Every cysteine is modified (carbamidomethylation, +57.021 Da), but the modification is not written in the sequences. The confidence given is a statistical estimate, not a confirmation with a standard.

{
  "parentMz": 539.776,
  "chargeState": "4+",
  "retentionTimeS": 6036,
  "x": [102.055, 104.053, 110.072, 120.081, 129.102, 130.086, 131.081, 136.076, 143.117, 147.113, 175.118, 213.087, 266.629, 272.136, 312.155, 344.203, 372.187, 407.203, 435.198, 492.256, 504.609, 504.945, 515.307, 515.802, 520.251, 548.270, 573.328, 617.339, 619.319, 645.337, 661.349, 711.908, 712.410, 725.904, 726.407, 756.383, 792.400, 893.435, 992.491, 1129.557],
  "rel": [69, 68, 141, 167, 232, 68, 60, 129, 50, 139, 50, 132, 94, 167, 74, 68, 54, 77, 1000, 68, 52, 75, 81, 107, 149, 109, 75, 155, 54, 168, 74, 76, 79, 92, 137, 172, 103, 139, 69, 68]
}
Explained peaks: 104.053 -> immonium M; 110.072 -> immonium H; 129.102 -> y1-H2O; 130.086 -> y1-NH3; 136.076 -> immonium Y; 147.113 -> y1; 213.087 -> internal-PD; 266.629 -> b4++; 272.136 -> b2; 312.155 -> internal-PDV; 372.187 -> y3-H2O; 407.203 -> a3; 435.198 -> b3; 520.251 -> internal-PDVAH; 548.270 -> y5; 617.339 -> a5; 619.319 -> internal-PDVAHV; 645.337 -> b5; 661.349 -> y6; 756.383 -> y14++; 792.400 -> y7; 893.435 -> y8; 992.491 -> y9; 1129.557 -> y10
Best match: RDYPLPDVAHVTMLSAS[+27.9949]QK [60%] or RDYPLPDVAHVTMLS[+27.9949]ASQK [30%]
Localization is not certain.
From protein: Cytochrome c oxidase subunit 4 isoform 1, mitochondrial (Cox4i1, P19783)
Residues: 42-60
Taxon: Mus musculus
Observed mass: 2155.075 Da

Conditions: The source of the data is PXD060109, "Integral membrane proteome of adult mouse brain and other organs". This sample is of Mus musculus origin. Sample conditions: genotype: wild type; material: heart; extract: integral membrane fraction (carbonate-extracted); time: adult. Digestion of the proteins employed trypsin.